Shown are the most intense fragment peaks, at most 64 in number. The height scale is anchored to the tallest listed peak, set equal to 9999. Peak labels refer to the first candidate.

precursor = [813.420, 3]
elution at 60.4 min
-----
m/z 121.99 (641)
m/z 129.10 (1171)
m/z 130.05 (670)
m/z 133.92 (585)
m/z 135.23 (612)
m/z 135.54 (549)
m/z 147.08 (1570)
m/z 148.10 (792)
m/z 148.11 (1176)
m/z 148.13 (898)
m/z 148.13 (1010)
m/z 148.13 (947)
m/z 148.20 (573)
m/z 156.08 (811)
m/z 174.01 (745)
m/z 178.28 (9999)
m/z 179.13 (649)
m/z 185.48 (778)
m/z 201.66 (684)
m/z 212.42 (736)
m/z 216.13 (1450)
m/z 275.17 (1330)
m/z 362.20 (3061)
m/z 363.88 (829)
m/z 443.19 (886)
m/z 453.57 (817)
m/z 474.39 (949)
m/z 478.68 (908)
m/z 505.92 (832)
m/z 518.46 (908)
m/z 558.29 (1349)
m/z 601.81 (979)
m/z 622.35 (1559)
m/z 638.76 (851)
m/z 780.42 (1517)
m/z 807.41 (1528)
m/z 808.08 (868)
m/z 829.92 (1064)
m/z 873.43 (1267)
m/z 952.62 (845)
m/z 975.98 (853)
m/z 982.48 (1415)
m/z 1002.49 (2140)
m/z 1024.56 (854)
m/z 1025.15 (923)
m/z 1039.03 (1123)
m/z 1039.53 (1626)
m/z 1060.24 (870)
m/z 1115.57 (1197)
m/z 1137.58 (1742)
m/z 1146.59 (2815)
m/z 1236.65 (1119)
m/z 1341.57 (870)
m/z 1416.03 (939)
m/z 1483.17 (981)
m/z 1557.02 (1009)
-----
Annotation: 130.05 -> y1-NH3+ | 147.08 -> y1+ | 275.17 -> y2+ | 362.20 -> y3+ | 558.29 -> b10++ | 601.81 -> b11++ | 622.35 -> y5+ | 780.42 -> y7+ | 807.41 -> parent-H2O+++ | 829.92 -> b15++ | 873.43 -> b8+ | 982.48 -> b18++ | 1002.49 -> b9+ | 1039.03 -> b19++ | 1039.53 -> b19++ isotope | 1115.57 -> b10+ | 1137.58 -> y10+ | 1146.59 -> b21++ | 1236.65 -> y11+
Shortlist:
- IRQTGESTEISVDELSAFISKQ (99%)
Modifications: none; Explained intensity: 42%; Cleavages seen: 11 of 21; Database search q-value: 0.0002; Protein match: Proline--tRNA ligase (proS, O31755); Residues: 543-564; Taxon: Bacillus subtilis; Precursor neutral mass: 2437.238 Da; Residues the ladder does not order: I1-T8, D13-L15, S16-A17

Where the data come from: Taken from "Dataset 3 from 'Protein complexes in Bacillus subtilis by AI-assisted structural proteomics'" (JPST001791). Source organism: Bacillus subtilis subsp. subtilis str. 168. In-cell crosslinking mass spectrometry with the cleavable crosslinker DSSO was used to map protein-protein interactions in Bacillus subtilis. For this dataset the soluble proteome of crosslinked cells was separated by protein size exclusion chromatography into pools, each digested, with crosslinked peptides enriched and fractionated by cation exchange and peptide size exclusion chromatography before LC-MS; results were used to validate AlphaFold-Multimer models. Sample conditions: strain: 168; material: cells, soluble proteome; treatment: in-cell crosslinking with DSSO; extract: crosslinked peptides enriched by cation exchange and size exclusion chromatography. For digestion, trypsin was used. Acquired on Orbitrap Fusion Lumos.